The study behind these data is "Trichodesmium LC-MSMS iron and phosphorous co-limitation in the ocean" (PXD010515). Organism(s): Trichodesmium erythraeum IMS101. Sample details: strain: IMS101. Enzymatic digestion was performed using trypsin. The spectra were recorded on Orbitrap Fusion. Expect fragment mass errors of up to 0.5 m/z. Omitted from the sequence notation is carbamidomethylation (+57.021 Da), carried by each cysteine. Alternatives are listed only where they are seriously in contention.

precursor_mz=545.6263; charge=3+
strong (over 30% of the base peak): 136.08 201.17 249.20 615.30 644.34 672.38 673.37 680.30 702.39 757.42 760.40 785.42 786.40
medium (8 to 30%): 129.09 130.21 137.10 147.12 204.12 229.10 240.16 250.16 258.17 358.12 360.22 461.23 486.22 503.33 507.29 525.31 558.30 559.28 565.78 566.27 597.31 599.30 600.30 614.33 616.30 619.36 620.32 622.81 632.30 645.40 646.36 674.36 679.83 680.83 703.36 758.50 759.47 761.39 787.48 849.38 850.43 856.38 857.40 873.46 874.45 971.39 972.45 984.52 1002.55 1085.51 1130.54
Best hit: YIDLEQIKEDIQK
Estimated confidence: high, 99%
PTMs: none
Molecular formula: C73H119N17O25
Bonds covered: 8 of 12
From protein: NYN domain-containing protein (Tery_1805, Q114L2)
Protein positions: 170-182
Protein's organism: Trichodesmium erythraeum
Precursor neutral mass: 1633.857 Da
Fragment assignments:
136.08 → imm(Y)
249.20 → a2
615.30 → b10-H2O 2+ or y5-NH3
680.30 → y11 2+
760.40 → y6
258.17 → y2-NH3
486.22 → y4-NH3
147.12 → y1
873.46 → y7
761.39 → y6 13C
632.30 → y5
614.33 → y5-H2O
129.09 → y1-H2O
622.81 → y10 2+
874.45 → y7 13C
503.33 → y4
1130.54 → y9
565.78 → y9 2+